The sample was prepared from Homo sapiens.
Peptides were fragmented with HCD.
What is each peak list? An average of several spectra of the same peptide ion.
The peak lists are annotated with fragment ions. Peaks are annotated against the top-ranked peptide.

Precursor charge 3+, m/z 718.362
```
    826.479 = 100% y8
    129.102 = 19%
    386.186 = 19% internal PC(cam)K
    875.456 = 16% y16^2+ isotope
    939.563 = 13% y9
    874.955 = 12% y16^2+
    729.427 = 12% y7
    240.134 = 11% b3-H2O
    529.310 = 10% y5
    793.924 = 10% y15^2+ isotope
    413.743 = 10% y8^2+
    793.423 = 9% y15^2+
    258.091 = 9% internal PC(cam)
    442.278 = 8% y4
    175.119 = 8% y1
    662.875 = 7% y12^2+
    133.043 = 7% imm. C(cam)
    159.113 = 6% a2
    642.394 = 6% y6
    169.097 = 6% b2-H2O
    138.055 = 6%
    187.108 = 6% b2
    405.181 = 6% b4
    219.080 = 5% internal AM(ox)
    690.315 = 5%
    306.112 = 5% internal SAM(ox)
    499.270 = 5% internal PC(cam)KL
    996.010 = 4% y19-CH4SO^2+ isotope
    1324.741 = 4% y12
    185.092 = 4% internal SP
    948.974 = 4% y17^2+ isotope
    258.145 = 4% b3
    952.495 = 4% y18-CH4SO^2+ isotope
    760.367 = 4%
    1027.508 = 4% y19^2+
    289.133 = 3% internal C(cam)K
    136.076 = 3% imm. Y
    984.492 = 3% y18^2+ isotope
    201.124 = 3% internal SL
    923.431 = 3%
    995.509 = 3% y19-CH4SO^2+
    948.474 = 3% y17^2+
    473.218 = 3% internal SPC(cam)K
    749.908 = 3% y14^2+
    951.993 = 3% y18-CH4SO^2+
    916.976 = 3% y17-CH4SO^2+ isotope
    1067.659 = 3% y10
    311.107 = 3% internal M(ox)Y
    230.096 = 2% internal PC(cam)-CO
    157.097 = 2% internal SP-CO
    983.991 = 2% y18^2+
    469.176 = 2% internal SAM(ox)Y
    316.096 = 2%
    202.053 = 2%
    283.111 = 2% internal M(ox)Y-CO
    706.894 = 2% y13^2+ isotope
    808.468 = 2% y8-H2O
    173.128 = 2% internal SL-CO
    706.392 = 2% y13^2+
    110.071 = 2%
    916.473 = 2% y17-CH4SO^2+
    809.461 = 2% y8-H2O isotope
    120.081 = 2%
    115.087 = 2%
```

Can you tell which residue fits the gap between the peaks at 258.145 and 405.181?
gap=147.036; residue=methionine (M) with oxidation; residue mass=147.035

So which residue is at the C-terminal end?
R, arginine.

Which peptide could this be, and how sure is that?
- VSAM(ox)YSSSPC(cam)KLPSLSPVAR (firm, 99%)

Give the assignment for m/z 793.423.
For m/z 793.423, the assignment is y15^2+: the last 15 residues (SSSPCKLPSLSPVAR), charge 2+.

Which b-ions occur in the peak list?
b2, b3 and b4.

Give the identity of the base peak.
m/z 826.479 is y8: the last 8 residues (PSLSPVAR), charge 1+.